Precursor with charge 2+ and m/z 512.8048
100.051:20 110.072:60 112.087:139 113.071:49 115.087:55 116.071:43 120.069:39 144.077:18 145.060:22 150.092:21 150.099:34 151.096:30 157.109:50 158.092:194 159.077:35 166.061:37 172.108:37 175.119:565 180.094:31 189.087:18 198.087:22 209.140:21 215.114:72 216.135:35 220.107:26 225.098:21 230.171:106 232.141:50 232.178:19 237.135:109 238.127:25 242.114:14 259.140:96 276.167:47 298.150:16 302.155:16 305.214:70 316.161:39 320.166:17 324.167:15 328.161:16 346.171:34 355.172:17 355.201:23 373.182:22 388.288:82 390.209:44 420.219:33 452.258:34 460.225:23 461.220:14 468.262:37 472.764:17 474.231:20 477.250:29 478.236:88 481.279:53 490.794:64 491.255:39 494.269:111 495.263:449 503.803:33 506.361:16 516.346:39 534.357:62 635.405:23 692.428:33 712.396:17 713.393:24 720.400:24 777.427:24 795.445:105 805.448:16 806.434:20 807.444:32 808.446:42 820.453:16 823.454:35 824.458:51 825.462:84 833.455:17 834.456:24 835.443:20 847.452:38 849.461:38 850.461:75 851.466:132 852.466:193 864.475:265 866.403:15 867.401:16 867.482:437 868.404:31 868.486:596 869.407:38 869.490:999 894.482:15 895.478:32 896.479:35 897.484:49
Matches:
#1 [TMTpro]-KTTGTGR (prob. 40%)
#2 K[TMTpro]TTGTGR (prob. 30%)
The site of the modification is ambiguous.
Fragment assignments, taking the likeliest candidate: 112.087: immonium R-NH3; 157.109: y1-H2O; 158.092: y1-NH3; 175.119: y1; 215.114: y2-NH3; 232.141: y2; 305.214: tag ion; 316.161: y3-NH3; 373.182: y4-NH3; 390.209: y4; 474.231: y5-NH3; 491.255: y5; 503.803: precursor-H2O++; 506.361: a2; 516.346: b2-H2O; 534.357: b2; 635.405: b3; 692.428: b4

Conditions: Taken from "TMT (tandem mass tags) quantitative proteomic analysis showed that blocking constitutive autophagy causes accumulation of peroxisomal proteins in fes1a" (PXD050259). Sample species: Arabidopsis thaliana. Recorded for this sample: material: seedlings; medium: MS solid medium. Proteolysis: trypsin. MS/MS on Q Exactive HF, fragmentation by HCD.